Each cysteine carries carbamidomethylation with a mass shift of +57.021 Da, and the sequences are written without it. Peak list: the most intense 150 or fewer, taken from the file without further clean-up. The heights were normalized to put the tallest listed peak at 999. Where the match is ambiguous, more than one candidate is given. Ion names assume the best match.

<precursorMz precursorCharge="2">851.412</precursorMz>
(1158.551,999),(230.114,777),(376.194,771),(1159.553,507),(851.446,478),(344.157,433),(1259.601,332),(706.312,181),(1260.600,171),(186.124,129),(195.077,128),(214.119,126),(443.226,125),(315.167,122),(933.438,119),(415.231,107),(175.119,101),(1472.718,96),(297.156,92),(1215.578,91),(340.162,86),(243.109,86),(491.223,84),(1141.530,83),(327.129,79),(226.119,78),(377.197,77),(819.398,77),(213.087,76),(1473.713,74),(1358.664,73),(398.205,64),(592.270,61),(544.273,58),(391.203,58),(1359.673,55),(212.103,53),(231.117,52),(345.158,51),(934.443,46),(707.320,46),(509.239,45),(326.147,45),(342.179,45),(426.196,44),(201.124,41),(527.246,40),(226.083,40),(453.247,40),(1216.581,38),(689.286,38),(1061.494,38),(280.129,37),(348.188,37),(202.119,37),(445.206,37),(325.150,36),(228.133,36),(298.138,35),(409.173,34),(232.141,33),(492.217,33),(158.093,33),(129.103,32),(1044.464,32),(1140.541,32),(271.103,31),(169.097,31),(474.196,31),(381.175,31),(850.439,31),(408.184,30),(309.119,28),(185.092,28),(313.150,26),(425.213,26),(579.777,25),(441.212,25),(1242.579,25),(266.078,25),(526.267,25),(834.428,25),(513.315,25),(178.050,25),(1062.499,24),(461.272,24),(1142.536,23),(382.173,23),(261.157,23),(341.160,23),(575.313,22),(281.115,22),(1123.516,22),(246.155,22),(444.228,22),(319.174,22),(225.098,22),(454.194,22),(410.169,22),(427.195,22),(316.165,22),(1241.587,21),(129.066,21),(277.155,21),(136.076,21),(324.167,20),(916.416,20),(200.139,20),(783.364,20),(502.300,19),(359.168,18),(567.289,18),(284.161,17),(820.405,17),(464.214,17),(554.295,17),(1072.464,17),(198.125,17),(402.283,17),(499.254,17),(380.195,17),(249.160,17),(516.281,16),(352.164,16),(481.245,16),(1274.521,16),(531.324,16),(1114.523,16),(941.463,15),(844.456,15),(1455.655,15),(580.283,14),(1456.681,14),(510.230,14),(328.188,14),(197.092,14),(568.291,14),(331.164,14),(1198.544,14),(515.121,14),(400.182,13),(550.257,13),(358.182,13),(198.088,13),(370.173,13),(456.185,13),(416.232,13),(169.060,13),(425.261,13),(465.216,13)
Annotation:
ion	m/z
y1 +R	175.119
y2 +G	232.141
y3 +S	319.174
y4 +G	376.194
y5 +D	491.223
y6 +T	592.270
y7 +N	706.312
y8 +I	819.398
y9 +N	933.438
y10 +Q	1061.494
y11 +P	1158.551
y11^2+	579.777
y12 +T	1259.601
y13 +V	1358.664
y14 +N	1472.718
b2 +TQ	230.114
b3 +N	344.157
b4 +V	443.226
b5 +T	544.273
y1-NH3	158.093
y4-H2O	358.182
y4-NH3	359.168
y5-NH3	474.196
y7-NH3	689.286
y9-NH3	916.416
y10-NH3	1044.464
y11-H2O	1140.541
y11-NH3	1141.530
y12-H2O	1241.587
y12-NH3	1242.579
b2-H2O	212.103
b2-NH3	213.087
b3-H2O	326.147
b3-NH3	327.129
b4-H2O	425.213
b4-NH3	426.196
b5-H2O	526.267
b5-NH3	527.246
a2	202.119
a3	316.165
a4	415.231
a5	516.281
internal-NV-CO	186.124
internal-PQ-CO	198.125
internal-NI-CO	200.139
internal-VT	201.124
internal-NV	214.119
internal-PQ	226.119
internal-NI	228.133
internal-QN	243.109
internal-NVT-H2O	297.156
internal-NVT	315.167
internal-PQN	340.162
internal-QNV	342.179
internal-TPQN	441.212
internal-PQNI	453.247
internal-PQNIN	567.289
b2 M+1	231.117
b3 M+1	345.158
y4 M+1	377.197
a4 M+1	416.232
b4 M+1	444.228
y11^2+ M+1	580.283
y7 M+1	707.320
y8 M+1	820.405
y9 M+1	934.443
y10 M+1	1062.499
y11-NH3 M+1	1142.536
y11 M+1	1159.553
y12 M+1	1260.600
y13 M+1	1359.673
y14 M+1	1473.713
Possible identities:
1. TQNVTPQNINTDGSGR 0.99
Modified residues: none; Theoretical neutral mass: 1700.8078 Da; Share of listed intensity explained: 75%; Protein match: Lipoprotein (nlpD, B4F222); Protein's organism: Proteus mirabilis; Stretches of unproven order: T1-Q2

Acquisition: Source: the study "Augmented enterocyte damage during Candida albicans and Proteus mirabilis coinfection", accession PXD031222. The study covers Candida albicans and Proteus mirabilis HI4320. Sample conditions: strain: HI4320; medium: KBM cell culture medium; treatment: none (unconditioned medium); time: 5 h. Digestion was done with trypsin. Which instrument? Q Exactive HF.